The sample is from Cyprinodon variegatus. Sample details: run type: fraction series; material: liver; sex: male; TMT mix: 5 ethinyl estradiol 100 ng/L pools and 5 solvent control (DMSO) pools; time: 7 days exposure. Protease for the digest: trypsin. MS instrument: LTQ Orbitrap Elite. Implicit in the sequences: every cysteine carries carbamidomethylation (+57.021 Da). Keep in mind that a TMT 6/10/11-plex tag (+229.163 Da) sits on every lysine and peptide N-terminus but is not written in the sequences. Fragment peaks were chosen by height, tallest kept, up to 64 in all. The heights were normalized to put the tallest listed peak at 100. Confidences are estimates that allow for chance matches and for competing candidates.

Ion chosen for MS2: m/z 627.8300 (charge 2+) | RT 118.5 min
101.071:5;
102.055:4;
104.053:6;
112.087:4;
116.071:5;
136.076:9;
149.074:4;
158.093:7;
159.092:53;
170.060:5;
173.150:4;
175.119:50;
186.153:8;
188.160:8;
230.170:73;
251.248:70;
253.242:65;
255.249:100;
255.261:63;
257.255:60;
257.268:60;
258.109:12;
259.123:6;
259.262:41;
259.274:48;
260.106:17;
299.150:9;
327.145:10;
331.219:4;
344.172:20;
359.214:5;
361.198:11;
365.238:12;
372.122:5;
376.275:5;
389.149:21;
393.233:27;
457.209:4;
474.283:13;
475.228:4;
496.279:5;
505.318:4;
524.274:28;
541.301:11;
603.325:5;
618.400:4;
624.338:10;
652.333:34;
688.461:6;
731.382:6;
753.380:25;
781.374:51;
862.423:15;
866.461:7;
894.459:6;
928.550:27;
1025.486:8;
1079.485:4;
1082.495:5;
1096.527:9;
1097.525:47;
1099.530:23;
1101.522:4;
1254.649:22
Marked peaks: immonium Q (101.071) | immonium E (102.055) | immonium M (104.053) | immonium R-17 (112.087) | immonium Y (136.076) | y1-17 (158.093) | immonium W (159.092) | y1 (175.119) | intact tag (230.170) | y2-17 (344.172) | y2 (361.198) | a1 (365.238) | int MQE (389.149) | b1 (393.233) | y3 (474.283) | a2 (496.279) | b2 (524.274) | y4 (603.325) | a3 (624.338) | b3 (652.333) | y5 (731.382) | a4 (753.380) | b4 (781.374) | y6 (862.423) | a5 (866.461) | b5 (894.459) | p (1254.649)
Candidate peptides:
- YMQELWR, very high, 99%
Mods: only the fixed ones
Elemental formula: C55[13C]4H88N13[15N]O14S
Calculated mass: 1253.6430 Da
Share of listed intensity explained: 41%
Protein match: Ribosomal protein L15 (A0A3Q2CWI5)
Position in protein: 6-12
Organism: Cyprinodon variegatus
Neutral mass: 1253.645 Da